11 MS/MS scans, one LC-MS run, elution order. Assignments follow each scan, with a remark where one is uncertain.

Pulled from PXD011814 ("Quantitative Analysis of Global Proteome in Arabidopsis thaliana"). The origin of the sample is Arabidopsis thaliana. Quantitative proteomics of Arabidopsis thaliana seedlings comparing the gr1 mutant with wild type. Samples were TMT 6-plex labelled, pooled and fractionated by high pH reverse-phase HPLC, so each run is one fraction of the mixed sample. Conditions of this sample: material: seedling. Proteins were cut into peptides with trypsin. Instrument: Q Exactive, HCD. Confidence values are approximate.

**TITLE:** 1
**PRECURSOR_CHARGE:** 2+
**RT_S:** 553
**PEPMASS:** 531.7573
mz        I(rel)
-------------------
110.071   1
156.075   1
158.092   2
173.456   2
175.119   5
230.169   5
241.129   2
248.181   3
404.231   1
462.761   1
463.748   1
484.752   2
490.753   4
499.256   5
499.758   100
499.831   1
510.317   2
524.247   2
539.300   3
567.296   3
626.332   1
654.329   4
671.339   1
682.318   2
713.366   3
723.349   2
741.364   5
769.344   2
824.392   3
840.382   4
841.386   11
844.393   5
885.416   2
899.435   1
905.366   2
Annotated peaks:
175.119: y1
404.231: b2
567.296: b3
654.329: b4
741.364: b5
158.092: y1-NH3
682.318: y6-CH4SO
723.349: b5-H2O
539.300: a3
626.332: a4
713.366: a5
499.758: precursor-CH4SO++
230.169: whole tag
Likeliest peptide: [TMT6plex]-SSYSSM[Oxidation]R
ID confidence: fairly confident
Matched intensity: 70%
Cleavages seen: 5 of 6

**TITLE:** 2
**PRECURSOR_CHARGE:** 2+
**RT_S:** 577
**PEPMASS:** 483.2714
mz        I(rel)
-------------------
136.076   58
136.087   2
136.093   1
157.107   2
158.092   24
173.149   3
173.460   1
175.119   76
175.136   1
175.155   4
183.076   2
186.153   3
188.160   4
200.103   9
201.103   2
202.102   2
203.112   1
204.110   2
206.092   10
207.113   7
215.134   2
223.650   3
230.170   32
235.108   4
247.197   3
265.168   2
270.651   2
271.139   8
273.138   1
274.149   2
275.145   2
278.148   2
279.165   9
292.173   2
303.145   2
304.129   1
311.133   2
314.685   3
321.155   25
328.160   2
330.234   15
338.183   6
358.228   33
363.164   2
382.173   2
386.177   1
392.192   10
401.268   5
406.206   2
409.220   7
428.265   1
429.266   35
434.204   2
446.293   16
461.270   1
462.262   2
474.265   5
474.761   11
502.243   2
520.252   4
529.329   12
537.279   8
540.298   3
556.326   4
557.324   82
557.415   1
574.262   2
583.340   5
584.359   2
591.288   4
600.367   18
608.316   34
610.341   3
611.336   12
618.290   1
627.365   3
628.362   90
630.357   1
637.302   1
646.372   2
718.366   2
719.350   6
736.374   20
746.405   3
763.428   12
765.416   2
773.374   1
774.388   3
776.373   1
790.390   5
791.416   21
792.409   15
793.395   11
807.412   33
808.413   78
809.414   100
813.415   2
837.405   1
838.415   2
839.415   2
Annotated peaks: -
Likeliest peptide: none found

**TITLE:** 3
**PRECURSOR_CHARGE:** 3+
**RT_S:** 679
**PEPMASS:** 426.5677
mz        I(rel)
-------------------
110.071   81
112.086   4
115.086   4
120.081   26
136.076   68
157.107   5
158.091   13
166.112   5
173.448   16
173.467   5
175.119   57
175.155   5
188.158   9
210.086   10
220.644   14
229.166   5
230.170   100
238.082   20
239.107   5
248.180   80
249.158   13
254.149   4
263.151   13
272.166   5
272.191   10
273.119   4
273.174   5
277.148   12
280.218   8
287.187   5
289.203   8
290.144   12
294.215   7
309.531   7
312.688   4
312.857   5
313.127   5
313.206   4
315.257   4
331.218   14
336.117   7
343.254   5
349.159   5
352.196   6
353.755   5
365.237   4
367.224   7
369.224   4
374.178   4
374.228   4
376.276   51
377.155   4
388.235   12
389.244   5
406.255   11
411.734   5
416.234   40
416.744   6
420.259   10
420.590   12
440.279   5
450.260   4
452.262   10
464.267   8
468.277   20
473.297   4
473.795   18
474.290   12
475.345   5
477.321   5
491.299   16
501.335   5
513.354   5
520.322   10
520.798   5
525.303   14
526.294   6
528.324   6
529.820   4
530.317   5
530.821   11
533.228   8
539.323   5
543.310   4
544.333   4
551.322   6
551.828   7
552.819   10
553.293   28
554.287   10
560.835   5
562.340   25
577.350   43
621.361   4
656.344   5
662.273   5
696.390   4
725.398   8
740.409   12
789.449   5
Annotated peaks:
376.276: y1
491.299: y2
562.340: y3
725.398: y4
287.187: b1
416.234: b2
553.293: b3
277.148: b3++
473.297: y2-H2O
544.333: y3-H2O
388.235: a2
525.303: a3
110.071: immonium H
136.076: immonium Y
230.170: whole tag
Likeliest peptide: [TMT6plex]-GEHYADK[TMT6plex]
ID confidence: leaning

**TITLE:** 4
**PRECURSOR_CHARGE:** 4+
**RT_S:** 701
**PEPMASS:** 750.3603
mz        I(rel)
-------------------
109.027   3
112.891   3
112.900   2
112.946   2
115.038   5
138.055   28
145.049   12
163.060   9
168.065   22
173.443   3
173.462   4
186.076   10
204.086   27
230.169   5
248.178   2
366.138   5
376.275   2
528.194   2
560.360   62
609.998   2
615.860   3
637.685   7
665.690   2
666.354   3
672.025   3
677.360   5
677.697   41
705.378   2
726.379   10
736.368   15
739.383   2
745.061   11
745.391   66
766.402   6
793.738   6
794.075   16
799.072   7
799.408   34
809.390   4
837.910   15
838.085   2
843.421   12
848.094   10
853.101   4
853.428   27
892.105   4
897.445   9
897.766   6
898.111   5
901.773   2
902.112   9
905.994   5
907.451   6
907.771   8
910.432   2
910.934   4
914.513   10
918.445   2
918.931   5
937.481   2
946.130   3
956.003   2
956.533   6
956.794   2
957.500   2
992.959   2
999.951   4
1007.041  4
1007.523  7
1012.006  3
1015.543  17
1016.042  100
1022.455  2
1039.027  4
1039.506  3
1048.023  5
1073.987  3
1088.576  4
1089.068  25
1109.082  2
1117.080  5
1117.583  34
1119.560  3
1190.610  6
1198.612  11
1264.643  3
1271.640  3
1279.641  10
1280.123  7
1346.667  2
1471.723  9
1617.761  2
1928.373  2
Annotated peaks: -
Likeliest peptide: no peptide assigned

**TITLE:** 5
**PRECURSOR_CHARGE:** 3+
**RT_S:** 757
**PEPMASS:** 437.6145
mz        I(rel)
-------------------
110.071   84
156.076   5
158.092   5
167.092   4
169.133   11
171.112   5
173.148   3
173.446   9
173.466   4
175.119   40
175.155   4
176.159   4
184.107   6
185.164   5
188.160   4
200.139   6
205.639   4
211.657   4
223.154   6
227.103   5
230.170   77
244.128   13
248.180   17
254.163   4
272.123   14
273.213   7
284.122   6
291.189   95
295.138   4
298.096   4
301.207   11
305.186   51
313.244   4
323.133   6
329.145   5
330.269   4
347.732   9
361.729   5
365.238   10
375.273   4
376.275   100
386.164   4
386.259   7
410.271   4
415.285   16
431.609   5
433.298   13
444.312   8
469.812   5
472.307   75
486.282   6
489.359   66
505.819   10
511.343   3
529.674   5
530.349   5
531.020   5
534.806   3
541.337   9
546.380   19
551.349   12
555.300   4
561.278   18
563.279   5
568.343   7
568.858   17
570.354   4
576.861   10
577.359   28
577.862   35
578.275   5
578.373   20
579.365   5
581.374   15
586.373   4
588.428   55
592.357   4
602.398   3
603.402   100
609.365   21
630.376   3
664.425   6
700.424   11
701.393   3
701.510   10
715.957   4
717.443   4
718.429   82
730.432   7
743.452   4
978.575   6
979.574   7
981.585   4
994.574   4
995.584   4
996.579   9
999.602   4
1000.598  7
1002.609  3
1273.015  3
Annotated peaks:
175.119: y1
505.819: y6++
301.207: b1
551.349: b3
511.343: b5++
568.858: b6++
158.092: y1-NH3
630.376: y3-NH3
273.213: a1
410.271: a2
431.609: precursor-H2O+++
110.071: immonium H
230.170: whole tag
Likeliest peptide: [TMT6plex]-AHLIK[TMT6plex]DR
ID confidence: tentative

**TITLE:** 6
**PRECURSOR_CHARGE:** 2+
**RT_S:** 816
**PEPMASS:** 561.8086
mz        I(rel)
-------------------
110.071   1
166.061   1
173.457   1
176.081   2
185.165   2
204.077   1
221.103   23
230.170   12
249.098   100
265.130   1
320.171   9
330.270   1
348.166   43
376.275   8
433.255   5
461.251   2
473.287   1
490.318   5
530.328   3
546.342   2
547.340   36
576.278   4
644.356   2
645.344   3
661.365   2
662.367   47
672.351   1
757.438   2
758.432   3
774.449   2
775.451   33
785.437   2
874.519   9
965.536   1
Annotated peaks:
376.275: y1
490.318: y2
547.340: y3
576.278: b4
473.287: y2-NH3
230.170: whole tag
Likeliest peptide: [TMT6plex]-SDSGGNK[TMT6plex]
ID confidence: doubtful

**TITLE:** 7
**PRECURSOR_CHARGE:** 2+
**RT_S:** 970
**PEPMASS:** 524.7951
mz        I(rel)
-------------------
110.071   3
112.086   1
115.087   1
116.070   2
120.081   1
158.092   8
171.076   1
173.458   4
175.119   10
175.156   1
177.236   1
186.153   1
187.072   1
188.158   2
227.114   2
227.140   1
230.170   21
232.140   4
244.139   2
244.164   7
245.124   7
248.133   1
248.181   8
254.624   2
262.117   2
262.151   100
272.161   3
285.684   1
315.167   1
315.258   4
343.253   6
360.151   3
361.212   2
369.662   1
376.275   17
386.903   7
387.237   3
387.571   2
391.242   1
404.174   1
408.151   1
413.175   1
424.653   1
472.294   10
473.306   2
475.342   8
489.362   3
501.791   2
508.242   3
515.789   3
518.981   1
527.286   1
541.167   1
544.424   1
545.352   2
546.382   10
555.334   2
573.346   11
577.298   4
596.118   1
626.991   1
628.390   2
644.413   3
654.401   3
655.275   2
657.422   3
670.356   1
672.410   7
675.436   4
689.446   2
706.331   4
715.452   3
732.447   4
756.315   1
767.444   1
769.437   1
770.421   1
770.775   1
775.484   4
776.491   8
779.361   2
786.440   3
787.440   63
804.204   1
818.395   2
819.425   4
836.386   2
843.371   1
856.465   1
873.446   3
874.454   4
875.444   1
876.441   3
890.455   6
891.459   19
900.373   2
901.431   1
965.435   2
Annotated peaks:
175.119: y1
262.151: y2
577.298: y5
706.331: y6
343.253: b1
472.294: b2
573.346: b3
672.410: b4
787.440: b5
158.092: y1-NH3
244.139: y2-H2O
245.124: y2-NH3
360.151: y3-NH3
555.334: b3-H2O
654.401: b4-H2O
769.437: b5-H2O
856.465: b6-H2O
315.258: a1
545.352: a3
644.413: a4
515.789: precursor-H2O++
112.086: immonium R-NH3
230.170: whole tag
Likeliest peptide: [TMT6plex]-LETVDSR
ID confidence: leaning

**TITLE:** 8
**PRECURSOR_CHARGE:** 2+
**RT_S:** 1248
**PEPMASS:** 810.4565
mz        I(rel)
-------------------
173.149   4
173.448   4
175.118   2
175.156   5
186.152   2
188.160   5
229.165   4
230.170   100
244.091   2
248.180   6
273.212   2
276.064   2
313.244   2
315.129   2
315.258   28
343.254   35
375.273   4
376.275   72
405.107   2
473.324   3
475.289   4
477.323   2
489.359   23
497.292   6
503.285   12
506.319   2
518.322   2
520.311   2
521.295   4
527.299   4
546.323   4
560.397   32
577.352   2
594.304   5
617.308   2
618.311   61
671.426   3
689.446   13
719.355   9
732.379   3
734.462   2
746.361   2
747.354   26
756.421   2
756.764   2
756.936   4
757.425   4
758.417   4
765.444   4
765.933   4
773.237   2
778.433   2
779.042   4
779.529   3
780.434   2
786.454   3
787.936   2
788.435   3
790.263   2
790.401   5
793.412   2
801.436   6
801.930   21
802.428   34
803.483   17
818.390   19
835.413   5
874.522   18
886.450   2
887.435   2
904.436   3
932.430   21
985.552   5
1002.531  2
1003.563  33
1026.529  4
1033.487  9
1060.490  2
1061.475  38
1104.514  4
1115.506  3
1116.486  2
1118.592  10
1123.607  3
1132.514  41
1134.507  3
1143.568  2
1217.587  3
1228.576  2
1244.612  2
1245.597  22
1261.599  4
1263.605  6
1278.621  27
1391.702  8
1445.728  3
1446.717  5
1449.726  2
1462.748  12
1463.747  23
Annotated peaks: -
Likeliest peptide: no peptide assigned
A peptide near this m/z would explain some peaks: [TMT6plex]-IC[Carbamidomethyl]DEANEAIK[TMT6plex]/2 at m/z 810.93, with y1 376.275, y2 489.359, b2 503.285, y3 560.397, b3 618.311, b4 747.354, y5 803.483, b5 818.390, y6 874.522, b6 932.430, y7 1003.563, b7 1061.475, y8 1118.592, b8 1132.514, b9 1245.597, y9 1278.621

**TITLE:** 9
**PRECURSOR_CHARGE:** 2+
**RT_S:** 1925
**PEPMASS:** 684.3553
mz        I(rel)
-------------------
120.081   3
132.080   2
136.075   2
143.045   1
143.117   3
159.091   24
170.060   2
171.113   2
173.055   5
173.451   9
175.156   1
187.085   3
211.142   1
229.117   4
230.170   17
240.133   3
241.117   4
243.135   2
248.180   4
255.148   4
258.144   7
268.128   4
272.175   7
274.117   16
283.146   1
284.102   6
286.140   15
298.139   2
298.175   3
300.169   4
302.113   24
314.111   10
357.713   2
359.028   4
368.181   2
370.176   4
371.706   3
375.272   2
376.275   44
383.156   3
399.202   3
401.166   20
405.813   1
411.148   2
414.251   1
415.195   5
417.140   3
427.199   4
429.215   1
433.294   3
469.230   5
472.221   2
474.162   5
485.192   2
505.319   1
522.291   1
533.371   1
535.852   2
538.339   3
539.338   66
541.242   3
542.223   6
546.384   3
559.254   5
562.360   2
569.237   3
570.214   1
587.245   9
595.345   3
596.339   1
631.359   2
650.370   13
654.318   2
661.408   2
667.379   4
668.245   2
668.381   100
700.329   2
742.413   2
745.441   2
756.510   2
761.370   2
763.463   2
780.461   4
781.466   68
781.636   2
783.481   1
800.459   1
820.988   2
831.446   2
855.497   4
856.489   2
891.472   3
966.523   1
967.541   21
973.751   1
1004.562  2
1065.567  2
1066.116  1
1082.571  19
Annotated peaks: -
Likeliest peptide: no reliable match

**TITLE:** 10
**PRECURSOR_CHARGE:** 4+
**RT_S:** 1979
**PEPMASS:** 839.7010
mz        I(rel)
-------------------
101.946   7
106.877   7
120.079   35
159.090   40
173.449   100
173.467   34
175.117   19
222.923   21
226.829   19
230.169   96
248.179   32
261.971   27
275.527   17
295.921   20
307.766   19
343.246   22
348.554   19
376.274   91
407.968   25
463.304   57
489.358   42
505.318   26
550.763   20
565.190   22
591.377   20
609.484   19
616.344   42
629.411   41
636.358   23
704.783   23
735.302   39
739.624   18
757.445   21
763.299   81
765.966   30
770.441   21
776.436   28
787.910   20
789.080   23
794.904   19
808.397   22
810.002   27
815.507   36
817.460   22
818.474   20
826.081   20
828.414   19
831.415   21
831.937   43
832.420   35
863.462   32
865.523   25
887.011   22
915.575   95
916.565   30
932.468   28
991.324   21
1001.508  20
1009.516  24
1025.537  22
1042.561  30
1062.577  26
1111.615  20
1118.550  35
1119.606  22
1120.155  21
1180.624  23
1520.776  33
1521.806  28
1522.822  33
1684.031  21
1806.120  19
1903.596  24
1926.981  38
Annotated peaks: -
Likeliest peptide: no peptide assigned

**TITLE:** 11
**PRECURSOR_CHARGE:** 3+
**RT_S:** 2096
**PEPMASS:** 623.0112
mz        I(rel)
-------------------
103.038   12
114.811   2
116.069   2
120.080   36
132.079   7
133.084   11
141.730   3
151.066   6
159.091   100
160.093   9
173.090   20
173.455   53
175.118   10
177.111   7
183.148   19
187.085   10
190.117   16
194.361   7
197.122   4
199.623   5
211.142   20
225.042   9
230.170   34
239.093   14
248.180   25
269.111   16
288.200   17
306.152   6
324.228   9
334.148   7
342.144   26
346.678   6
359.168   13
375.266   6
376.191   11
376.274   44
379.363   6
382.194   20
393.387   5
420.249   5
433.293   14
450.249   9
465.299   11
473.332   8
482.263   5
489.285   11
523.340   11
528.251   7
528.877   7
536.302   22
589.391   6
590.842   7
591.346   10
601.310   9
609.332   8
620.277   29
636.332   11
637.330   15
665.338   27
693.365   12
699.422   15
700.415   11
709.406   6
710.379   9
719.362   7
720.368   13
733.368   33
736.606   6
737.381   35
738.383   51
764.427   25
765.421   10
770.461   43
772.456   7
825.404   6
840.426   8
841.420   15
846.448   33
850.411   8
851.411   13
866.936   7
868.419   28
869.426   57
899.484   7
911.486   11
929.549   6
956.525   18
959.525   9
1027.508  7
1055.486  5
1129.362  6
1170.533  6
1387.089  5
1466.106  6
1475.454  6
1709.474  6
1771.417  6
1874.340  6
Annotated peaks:
376.274: y1
536.302: y2
665.338: y3
764.427: y4
911.486: y5
489.285: b3
699.422: b5
770.461: b6
956.525: b7
120.080: immonium F
159.091: immonium W
230.170: whole tag
160.093: immonium W isotope
Likeliest peptide: [TMT6plex]-TASPLAWFVEC[Carbamidomethyl]K[TMT6plex]
ID confidence: fairly confident
Matched intensity: 27%
Cleavages seen: 8 of 11